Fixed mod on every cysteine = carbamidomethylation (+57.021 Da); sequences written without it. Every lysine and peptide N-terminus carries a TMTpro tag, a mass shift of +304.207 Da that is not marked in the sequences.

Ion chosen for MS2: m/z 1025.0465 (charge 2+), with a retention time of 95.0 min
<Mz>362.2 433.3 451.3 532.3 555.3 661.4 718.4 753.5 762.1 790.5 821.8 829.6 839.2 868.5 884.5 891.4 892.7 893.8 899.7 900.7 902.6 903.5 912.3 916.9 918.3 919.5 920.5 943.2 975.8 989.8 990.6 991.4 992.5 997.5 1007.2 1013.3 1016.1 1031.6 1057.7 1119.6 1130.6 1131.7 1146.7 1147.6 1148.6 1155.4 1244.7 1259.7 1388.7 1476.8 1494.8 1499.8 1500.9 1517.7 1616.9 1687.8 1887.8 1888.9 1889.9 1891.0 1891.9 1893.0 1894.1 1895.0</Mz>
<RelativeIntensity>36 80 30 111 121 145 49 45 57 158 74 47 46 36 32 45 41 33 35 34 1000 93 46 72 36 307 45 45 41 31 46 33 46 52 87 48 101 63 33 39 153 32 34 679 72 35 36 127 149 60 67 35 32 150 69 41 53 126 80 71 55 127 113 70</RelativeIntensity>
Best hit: GAVEEEVEPSYPILGR
Estimated confidence: 0.99
Modifications: only the fixed ones
Formula: C85[13C]7H146N20[15N]2O30
Theoretical neutral mass: 2048.0751 Da
Error: +1.6 ppm
Matched intensity: 70%
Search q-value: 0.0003
Order taken from the database: P12-R16
Assignments: 555.3 is y5, 718.4 is y6, 902.6 is y8, 1031.6 is y9, 1130.6 is y10, 1259.7 is y11, 1388.7 is y12, 1517.7 is y13, 1616.9 is y14, 1687.8 is y15, 362.2 is b1, 433.3 is b2, 532.3 is b3, 661.4 is b4, 790.5 is b5, 919.5 is b6, 1147.6 is b8, 1244.7 is b9, 1494.8 is b11, 884.5 is y8-H2O, 1499.8 is y13-H2O, 1476.8 is b11-H2O, 891.4 is a6, 990.6 is a7, 1119.6 is a8, 1016.1 is precursor-H2O++, 903.5 is y8 isotope, 920.5 is b6 isotope, 1131.7 is y10 isotope, 1148.6 is b8 isotope, 1500.9 is y13-H2O isotope

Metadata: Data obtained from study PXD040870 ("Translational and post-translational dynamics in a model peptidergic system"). Derived from Rattus norvegicus. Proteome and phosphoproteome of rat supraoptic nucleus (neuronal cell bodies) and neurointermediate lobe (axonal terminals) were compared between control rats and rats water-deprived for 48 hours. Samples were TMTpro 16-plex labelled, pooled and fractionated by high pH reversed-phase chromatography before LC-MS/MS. Conditions of this sample: strain: Sprague Dawley; material: supraoptic nucleus (neuronal cell bodies); group: treatments mixed within TMT plex: control and 48 h water deprivation; fraction: 13. The proteins had been digested by trypsin. Instrument and fragmentation method: Orbitrap Fusion Lumos, CID. Fragment m/z values are accurate only to about 0.5.